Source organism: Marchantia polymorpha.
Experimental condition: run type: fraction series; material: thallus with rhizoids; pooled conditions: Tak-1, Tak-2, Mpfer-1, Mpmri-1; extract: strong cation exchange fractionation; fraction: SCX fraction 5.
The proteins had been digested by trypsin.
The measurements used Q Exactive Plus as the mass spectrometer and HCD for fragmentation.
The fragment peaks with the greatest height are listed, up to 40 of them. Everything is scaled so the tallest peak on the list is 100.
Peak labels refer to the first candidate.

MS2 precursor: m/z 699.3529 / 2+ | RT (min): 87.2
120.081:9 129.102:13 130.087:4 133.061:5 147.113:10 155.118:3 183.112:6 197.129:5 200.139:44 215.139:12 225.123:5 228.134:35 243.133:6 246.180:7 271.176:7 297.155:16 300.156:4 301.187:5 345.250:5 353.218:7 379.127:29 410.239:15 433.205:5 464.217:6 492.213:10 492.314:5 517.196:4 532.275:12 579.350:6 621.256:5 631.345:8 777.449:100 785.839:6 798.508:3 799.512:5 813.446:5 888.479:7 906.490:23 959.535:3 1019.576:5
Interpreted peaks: y1+ +K = 147.113 | y2+ +V = 246.180 | y3+ +V = 345.250 | y4+ +F = 492.314 | y5+ +S = 579.350 | y7+ +PT = 777.449 | y8+ +E = 906.490 | y9+ +L = 1019.576 | b2+ +NL = 228.134 | b3+ +C[+47.9847] = 379.127 | b4+ +L = 492.213 | b5+ +E = 621.256 | y1-H2O+ = 129.102 | y1-NH3+ = 130.087 | y8-H2O+ = 888.479 | a2+ = 200.139 | a4+ = 464.217 | int(LE-CO) = 215.139 | int(LE-H2O) = 225.123 | int(LE) = 243.133 | int(PTSF) = 433.205 | int(PTSFV) = 532.275 | int(PTSFVV) = 631.345 | imm F = 120.081
Assignment: NLC[+47.9847]LEPTSFVVK [0.90]
Elemental formula: C61H100N14O21S; Intensity explained: 79%; Bond coverage: 9 of 11; Neutral mass: 1396.691 Da; Order not fixed by the main ion series: N1-L2, P6-T7